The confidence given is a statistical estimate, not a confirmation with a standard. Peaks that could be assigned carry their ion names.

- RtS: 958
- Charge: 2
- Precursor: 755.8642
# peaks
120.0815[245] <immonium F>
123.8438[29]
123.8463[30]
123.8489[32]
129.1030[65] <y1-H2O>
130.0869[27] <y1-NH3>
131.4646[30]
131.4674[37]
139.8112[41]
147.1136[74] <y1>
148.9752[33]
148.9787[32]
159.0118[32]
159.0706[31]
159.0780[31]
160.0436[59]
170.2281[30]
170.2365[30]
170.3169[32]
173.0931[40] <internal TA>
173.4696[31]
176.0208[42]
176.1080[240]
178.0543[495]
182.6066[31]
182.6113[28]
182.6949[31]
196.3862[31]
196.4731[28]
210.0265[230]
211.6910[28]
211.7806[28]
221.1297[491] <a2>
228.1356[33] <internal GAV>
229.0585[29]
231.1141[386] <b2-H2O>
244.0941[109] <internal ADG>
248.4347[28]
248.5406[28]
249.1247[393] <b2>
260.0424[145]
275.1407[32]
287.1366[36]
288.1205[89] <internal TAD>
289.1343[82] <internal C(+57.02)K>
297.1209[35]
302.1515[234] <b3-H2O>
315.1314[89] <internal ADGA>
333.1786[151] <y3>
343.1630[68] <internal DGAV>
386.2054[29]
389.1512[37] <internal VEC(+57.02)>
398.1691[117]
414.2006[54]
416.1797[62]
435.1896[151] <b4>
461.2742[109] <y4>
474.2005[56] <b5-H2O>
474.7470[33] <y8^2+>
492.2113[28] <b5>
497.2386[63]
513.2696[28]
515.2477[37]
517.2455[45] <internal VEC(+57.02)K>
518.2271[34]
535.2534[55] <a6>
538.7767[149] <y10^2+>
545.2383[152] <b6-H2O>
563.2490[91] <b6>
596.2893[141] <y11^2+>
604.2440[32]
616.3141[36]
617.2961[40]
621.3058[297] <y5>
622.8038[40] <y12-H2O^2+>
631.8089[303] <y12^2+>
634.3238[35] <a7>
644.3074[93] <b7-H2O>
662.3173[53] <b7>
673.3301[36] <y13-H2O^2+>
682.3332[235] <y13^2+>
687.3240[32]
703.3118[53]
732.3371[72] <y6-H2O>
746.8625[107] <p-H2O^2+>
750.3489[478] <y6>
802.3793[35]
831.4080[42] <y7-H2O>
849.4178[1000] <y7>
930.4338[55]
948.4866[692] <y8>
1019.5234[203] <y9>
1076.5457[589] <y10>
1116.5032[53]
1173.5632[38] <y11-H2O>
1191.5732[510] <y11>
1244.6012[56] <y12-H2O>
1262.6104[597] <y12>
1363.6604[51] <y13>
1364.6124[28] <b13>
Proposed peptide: FTADGAVVEC(+57.02)KGEK
Probability correct: 0.99
Mods: carbamidomethylation on C10; Monoisotopic mass: 1509.7133 Da; Precursor error: +0.3 ppm; Cleavages seen: 12 of 13; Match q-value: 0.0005; Protein: Putative beta-lactamase-inhibitor-like PepSY-like domain-containing protein (KsCSTR_11970, Q1PYA3); Taxon: Kuenenia stuttgartiensis; Order taken from the database: G12-E13

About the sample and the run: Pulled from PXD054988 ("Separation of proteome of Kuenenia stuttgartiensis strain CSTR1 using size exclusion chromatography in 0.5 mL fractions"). The sample material stems from Candidatus Kuenenia stuttgartensis. The sample: run type: fraction series; strain: CSTR1; material: cell extract; extract: size exclusion fraction F17 (0.5 mL); fraction: F17. The protease here was trypsin. Fragmentation was carried out by HCD, with Orbitrap Fusion as the instrument.